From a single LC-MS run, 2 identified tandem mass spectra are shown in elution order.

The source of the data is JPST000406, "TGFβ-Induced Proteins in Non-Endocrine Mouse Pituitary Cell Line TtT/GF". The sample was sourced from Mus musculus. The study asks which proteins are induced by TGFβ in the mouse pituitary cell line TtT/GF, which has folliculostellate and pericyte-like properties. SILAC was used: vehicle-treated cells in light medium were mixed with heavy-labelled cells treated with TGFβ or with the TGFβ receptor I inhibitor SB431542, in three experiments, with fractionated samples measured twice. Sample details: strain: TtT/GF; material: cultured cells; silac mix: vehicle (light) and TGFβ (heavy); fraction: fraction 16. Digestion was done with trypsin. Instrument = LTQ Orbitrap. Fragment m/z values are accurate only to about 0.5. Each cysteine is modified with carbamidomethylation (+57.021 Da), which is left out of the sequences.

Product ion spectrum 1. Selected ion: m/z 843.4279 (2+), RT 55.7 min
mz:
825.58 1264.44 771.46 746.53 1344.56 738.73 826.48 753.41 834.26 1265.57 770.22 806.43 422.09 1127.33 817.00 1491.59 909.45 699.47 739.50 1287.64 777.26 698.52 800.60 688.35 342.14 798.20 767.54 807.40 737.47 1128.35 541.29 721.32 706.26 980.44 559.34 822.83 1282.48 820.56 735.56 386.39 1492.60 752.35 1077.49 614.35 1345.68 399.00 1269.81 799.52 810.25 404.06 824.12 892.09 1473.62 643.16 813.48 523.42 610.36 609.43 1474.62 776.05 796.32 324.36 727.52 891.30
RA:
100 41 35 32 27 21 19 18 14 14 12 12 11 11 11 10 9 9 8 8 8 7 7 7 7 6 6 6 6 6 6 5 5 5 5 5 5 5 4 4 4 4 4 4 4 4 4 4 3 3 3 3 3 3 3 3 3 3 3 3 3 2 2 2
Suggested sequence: GHFGPINSVAFHPDGK(+6.02), probability 0.99
Theoretical neutral mass: 1684.8417 Da
Precursor mass error: -0.3 ppm
Matched intensity: 44%
Peak labels: b12 at 1264.44; y14(2+) at 746.53; y13 at 1344.56; b14(2+) at 738.73; p-H2O(2+) at 834.26; b12 isotope at 1265.57; y4 at 422.09; b11 at 1127.33; y14 at 1491.59; b9 at 909.45; y12 at 1287.64; y7 at 777.26; y6-H2O at 688.35; b3 at 342.14; b11 isotope at 1128.35; y5-H2O at 541.29; b10 at 980.44; y5 at 559.34; y14 isotope at 1492.60; y10 at 1077.49; y13 isotope at 1345.68; b4 at 399.00; b8 at 810.25; y4-H2O at 404.06; y14-H2O at 1473.62; b9-H2O at 891.30

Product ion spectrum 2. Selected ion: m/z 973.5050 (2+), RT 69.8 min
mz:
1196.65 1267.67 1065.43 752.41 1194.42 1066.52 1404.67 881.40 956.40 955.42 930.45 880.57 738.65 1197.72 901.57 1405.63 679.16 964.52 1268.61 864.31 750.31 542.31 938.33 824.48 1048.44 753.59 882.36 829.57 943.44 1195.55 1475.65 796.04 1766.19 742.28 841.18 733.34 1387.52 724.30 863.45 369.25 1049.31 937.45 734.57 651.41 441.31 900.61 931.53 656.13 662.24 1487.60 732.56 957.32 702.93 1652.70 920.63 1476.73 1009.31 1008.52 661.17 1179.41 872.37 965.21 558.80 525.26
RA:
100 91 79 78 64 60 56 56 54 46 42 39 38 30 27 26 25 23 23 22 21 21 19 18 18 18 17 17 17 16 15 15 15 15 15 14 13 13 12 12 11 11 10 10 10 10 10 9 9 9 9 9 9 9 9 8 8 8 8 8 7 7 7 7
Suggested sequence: ANIGDAHAMGQQPITFLR(+6.02), probability 0.99
Theoretical neutral mass: 1944.9935 Da
Precursor mass error: +1.0 ppm
Matched intensity: 69%
Peak labels: y10 at 1196.65; y11 at 1267.67; y9 at 1065.43; y6 at 752.41; b12 at 1194.42; y12 or b14 at 1404.67; b9 at 881.40; y7 at 880.57; y13(2+) at 738.65; y10 isotope at 1197.72; b7 at 679.16; p-H2O(2+) at 964.52; y11 isotope at 1268.61; b9-NH3 at 864.31; b8 at 750.31; y4 or b6 at 542.31; b10 at 938.33; y15(2+) at 824.48; b11-H2O at 1048.44; y6 isotope at 753.59; b9 isotope at 882.36; b12 isotope at 1195.55; y13 at 1475.65; y14(2+) at 796.04; b8-NH3 at 733.34; b14-NH3 at 1387.52; b9-H2O or y7-NH3 at 863.45; b11-H2O isotope at 1049.31; a7 at 651.41; y3 at 441.31; b7-NH3 at 662.24; b15-H2O at 1487.60; y12(2+) or b14(2+) at 702.93; b16 at 1652.70; y13 isotope at 1476.73; y8 at 1008.52; b7-H2O at 661.17; y10-NH3 at 1179.41